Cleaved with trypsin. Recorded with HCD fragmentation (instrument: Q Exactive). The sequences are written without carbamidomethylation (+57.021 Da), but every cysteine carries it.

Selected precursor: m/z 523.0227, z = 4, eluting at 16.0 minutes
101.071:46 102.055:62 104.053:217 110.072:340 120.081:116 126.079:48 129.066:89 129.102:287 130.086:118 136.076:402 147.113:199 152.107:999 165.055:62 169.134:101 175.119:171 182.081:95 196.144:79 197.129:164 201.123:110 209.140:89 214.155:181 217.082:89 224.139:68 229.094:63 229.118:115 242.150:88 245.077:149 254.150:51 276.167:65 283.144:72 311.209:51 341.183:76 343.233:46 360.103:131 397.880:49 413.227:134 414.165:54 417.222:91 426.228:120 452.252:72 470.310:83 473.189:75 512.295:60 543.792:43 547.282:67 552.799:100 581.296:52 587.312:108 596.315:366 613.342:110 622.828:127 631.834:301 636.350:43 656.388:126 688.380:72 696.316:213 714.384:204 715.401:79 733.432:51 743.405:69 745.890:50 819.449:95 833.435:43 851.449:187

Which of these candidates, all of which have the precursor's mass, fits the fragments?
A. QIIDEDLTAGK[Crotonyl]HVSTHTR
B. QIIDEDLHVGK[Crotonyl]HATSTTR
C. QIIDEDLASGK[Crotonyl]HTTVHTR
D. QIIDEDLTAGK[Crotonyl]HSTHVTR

Choice C, QIIDEDLASGK[Crotonyl]HTTVHTR. Counting the matched b and y ions gives 7 for A, 6 for B, 15 for C and 8 for D.

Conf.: very strong, 99%
Explained peaks:
101.071  a1
102.055  imm. E
110.072  imm. H
175.119  y1
201.123  internal-TV
214.155  a2
217.082  internal-DE-CO
224.139  b2-H2O
229.118  internal-ID
242.150  b2
245.077  internal-DE
254.150  internal-GK[Crotonyl]
276.167  y2
341.183  internal-SGK[Crotonyl]
360.103  internal-DED
397.880  y10^3+
413.227  y3
417.222  y7-H2O^2+
426.228  y7^2+
452.252  b4-H2O
473.189  internal-IDED
512.295  y4
543.792  y9-H2O^2+
552.799  y9^2+
581.296  b5-H2O
587.312  y10-H2O^2+
596.315  y10^2+
613.342  y5
622.828  y11-H2O^2+
631.834  y11^2+
688.380  y12^2+
696.316  b6-H2O
714.384  y6
745.890  y13^2+
833.435  y7-H2O
851.449  y7